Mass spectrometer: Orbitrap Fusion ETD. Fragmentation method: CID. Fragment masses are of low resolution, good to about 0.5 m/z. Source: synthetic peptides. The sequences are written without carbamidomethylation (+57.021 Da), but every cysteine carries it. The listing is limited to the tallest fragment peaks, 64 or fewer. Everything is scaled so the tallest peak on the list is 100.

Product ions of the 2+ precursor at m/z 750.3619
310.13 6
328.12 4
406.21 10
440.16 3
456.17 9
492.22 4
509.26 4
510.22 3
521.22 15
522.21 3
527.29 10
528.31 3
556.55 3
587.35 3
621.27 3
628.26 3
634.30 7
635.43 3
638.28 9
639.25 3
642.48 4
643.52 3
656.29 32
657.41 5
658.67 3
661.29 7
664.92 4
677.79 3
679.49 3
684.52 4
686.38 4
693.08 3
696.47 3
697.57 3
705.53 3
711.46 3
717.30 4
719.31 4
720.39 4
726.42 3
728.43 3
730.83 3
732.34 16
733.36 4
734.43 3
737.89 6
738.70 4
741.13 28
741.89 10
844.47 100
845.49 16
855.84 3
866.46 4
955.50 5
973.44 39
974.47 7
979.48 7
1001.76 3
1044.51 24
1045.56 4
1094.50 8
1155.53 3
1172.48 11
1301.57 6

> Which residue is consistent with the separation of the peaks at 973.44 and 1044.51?
The spacing of 71.07 matches alanine (A), whose residue mass is 71.04.

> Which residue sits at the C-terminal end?
It is arginine (R).

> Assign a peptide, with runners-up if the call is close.
PTEQAEPLLDACR 0.99

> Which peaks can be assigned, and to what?
406.21 = y3, 521.22 = y4, 634.30 = y5, 844.47 = y7, 973.44 = y8, 1044.51 = y9, 1172.48 = y10, 1301.57 = y11, 328.12 = b3, 456.17 = b4, 527.29 = b5, 656.29 = b6, 866.46 = b8, 979.48 = b9, 1094.50 = b10, 955.50 = y8-H2O, 1155.53 = y10-NH3, 310.13 = b3-H2O, 509.26 = b5-H2O, 638.28 = b6-H2O, 628.26 = a6, 741.13 = precursor-H2O++, 522.21 = y4 iso1, 528.31 = b5 iso1, 635.43 = y5 iso1, 657.41 = b6 iso1, 845.49 = y7 iso1, 974.47 = y8 iso1, 1045.56 = y9 iso1